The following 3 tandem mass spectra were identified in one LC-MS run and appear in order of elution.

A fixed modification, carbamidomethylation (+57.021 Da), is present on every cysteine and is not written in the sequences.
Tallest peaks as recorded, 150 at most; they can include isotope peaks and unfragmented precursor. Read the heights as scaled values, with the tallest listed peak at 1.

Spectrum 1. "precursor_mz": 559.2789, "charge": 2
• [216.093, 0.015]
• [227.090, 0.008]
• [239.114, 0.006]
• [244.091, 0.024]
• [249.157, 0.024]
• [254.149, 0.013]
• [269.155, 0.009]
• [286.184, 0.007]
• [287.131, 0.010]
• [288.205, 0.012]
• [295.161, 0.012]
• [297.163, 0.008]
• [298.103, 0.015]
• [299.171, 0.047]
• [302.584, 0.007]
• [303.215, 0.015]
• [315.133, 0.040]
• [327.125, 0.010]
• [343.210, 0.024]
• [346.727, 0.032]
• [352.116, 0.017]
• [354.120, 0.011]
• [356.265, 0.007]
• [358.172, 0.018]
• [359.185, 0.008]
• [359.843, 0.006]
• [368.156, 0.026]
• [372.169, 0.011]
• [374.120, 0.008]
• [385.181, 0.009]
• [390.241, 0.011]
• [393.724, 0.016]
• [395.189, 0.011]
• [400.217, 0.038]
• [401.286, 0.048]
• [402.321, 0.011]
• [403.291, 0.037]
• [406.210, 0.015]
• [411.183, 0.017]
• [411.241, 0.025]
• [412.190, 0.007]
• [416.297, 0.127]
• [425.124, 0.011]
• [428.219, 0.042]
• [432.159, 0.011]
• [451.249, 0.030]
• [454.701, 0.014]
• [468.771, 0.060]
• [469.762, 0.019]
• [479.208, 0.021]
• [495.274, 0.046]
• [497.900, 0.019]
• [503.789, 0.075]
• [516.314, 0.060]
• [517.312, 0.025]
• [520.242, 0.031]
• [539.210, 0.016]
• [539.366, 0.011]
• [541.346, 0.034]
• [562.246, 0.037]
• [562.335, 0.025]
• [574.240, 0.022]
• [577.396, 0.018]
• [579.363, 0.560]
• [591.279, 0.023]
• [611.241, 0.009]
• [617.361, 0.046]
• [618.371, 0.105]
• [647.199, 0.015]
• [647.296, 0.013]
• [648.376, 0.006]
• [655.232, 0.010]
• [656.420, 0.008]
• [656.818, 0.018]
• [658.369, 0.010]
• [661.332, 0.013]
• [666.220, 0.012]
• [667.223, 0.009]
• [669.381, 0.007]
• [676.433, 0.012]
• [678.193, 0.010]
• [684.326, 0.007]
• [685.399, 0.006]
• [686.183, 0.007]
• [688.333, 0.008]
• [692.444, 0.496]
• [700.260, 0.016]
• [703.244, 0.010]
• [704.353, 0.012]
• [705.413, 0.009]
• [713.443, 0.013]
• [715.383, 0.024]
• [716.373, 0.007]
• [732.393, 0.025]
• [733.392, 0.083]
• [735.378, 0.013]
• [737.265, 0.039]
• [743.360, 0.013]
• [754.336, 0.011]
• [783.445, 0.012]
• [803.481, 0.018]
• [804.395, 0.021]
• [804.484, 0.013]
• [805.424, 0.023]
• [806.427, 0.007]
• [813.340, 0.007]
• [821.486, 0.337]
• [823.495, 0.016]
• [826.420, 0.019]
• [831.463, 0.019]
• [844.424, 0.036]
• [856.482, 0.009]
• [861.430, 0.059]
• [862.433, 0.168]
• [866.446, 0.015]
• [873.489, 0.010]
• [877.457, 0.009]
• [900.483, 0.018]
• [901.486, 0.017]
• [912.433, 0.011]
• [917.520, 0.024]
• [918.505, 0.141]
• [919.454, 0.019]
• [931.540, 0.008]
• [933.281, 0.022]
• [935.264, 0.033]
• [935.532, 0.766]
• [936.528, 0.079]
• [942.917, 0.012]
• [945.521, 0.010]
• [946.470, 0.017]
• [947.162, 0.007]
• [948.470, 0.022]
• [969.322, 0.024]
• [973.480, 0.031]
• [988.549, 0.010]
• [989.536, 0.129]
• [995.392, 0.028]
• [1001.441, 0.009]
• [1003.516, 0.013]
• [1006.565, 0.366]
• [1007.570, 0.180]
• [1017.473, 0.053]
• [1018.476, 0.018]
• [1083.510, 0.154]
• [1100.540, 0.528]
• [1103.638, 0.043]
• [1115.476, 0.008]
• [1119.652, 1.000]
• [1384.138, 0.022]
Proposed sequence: QQEDTDLLR, 90%
Chemical formula: C45H76N14O19 | Calculated mass: 1116.5411 Da | Species: Flavobacterium johnsoniae | Order not fixed by the main ion series: L8-R9
Fragment matches:
288.205  y2
401.286  y3
516.314  y4
617.361  y5
732.393  y6
861.430  y7
239.114  b2-18
368.156  b3-18
358.172  a3

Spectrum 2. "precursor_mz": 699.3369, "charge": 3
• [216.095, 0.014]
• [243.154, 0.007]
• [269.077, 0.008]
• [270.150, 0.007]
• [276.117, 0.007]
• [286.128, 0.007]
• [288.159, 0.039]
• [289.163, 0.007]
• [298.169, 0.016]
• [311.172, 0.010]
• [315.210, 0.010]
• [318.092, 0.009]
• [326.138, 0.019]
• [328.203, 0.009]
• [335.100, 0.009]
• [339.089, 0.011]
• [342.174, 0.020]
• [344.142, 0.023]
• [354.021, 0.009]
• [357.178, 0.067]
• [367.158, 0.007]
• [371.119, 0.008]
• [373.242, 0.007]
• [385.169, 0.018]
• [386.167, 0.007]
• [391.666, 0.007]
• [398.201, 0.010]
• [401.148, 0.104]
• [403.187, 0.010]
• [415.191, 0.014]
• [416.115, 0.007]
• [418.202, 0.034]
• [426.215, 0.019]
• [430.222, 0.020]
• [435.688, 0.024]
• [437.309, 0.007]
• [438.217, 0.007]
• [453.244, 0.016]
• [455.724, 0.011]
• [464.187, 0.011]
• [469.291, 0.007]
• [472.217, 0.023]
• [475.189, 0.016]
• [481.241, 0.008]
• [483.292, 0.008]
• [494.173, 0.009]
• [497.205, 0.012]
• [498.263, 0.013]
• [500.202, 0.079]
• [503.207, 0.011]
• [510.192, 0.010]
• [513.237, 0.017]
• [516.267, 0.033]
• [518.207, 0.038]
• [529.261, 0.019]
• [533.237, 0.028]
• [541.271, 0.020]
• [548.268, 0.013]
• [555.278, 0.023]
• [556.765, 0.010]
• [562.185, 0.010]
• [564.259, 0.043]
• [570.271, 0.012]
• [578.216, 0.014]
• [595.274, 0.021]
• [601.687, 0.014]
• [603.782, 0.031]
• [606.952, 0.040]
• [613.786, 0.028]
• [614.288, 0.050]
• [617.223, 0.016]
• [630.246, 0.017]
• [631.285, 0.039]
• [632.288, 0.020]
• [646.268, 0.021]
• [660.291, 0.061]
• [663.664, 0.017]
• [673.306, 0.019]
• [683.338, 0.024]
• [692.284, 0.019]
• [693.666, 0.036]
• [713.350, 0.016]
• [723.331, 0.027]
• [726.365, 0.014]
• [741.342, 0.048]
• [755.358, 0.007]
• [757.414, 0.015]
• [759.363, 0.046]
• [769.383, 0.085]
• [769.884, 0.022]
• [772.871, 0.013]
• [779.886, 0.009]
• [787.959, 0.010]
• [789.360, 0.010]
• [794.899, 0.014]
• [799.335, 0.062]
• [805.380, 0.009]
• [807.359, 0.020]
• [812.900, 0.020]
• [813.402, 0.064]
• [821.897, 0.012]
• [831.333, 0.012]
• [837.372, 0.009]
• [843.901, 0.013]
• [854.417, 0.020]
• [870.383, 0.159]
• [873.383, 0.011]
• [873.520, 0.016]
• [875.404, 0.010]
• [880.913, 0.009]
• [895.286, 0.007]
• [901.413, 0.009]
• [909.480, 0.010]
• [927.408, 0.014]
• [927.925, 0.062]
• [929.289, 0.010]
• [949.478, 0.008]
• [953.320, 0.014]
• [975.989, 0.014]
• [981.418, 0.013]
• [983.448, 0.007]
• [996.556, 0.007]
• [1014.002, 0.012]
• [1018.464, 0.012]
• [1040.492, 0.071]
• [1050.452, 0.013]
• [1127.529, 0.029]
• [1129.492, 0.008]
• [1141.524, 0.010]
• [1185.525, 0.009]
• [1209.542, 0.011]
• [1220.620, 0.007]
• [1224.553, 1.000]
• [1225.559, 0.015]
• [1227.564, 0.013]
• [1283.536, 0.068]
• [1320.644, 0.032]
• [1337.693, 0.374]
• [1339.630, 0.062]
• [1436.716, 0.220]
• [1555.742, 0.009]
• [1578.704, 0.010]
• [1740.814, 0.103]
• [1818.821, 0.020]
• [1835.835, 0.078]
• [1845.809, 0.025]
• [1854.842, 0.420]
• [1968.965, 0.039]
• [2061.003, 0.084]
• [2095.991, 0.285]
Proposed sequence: AGIDDSTVLPSGIAEHDENR, 99%
Chemical formula: C86H138N26O35 | Calculated mass: 2094.9818 Da | Species: Flavobacterium johnsoniae | Order not fixed by the main ion series: A1-I3, E15-H16, E18-R20
Fragment matches:
418.202  y3
533.237  y4
799.335  y6
870.383  y7
435.688  y7(2+)
983.448  y8
1040.492  y9
1127.529  y10
564.259  y10(2+)
1224.553  y11
1436.716  y13
769.383  y14(2+)
812.900  y15(2+)
1854.842  y17
927.925  y17(2+)
357.178  b4
660.291  b7
759.363  b8
603.782  y11-18(2+)
1320.644  y12-17
741.342  b8-18
854.417  b9-18
632.288  a7
693.666  p-17(3+)
2095.991  p
318.092  int. DDS
555.278  int. PSGIAE
769.884  y14(2+)+i
1225.559  y11+i

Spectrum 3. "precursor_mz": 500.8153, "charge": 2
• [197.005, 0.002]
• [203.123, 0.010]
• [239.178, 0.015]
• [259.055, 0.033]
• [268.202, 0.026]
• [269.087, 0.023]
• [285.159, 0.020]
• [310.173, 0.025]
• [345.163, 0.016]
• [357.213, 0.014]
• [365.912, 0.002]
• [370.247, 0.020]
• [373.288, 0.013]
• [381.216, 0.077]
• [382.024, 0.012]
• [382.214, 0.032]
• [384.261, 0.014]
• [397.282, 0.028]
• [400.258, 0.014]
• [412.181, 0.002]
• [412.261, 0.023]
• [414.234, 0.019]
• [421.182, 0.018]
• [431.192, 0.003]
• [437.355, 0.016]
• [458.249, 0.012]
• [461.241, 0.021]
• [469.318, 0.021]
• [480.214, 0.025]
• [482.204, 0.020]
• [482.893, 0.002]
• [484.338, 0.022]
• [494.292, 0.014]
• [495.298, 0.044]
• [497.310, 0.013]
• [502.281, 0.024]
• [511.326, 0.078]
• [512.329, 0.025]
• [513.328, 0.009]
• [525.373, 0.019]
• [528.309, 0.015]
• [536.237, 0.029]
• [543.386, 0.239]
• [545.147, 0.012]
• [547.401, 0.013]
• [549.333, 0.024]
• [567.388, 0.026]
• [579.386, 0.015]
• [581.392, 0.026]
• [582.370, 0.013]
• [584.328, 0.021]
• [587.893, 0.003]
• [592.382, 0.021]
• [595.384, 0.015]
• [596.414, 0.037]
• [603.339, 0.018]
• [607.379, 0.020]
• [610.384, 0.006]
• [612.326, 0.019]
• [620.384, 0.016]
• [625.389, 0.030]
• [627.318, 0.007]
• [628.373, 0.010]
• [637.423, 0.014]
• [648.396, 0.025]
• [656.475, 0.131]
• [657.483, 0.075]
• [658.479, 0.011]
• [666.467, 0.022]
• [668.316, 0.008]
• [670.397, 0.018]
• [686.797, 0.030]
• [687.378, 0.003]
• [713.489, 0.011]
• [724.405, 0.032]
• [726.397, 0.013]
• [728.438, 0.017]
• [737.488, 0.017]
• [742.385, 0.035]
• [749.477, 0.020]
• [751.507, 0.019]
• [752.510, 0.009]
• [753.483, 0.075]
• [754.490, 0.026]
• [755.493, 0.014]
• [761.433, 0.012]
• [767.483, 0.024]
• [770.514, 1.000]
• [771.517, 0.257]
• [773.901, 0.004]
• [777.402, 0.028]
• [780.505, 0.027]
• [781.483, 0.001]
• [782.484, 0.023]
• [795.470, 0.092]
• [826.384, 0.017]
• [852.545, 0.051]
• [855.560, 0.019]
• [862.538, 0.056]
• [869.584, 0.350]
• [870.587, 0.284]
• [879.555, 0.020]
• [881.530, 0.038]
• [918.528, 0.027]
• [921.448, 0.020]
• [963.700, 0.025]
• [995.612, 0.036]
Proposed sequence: MVNLGLLIK, 99%
Chemical formula: C46H85N11O11S | Calculated mass: 999.6151 Da | Species: Flavobacterium johnsoniae | Order not fixed by the main ion series: G5-L6, L7-K9
Fragment matches:
373.288  y3
543.386  y5
656.475  y6
770.514  y7
869.584  y8
345.163  b3
458.249  b4
753.483  y7-17
852.545  y8-17
724.405  b7-17
203.123  a2
285.159  int. NLG
397.282  int. LGLL
657.483  y6+i
754.490  y7-17+i
755.493  y7-17+2i
771.517  y7+i
870.587  y8+i

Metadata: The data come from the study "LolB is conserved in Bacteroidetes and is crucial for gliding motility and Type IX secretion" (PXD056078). The sample comes from Flavobacterium johnsoniae. Membranes pelleted by ultracentrifugation, inner membrane solubilized with N-lauroylsarcosine; FASP trypsin digestion; nanoElute2 60 min gradient, C18 25 cm column; timsTOF Pro PASEF; PEAKS label-free quantification. Protease: trypsin. For these measurements the instrument was timsTOF Pro.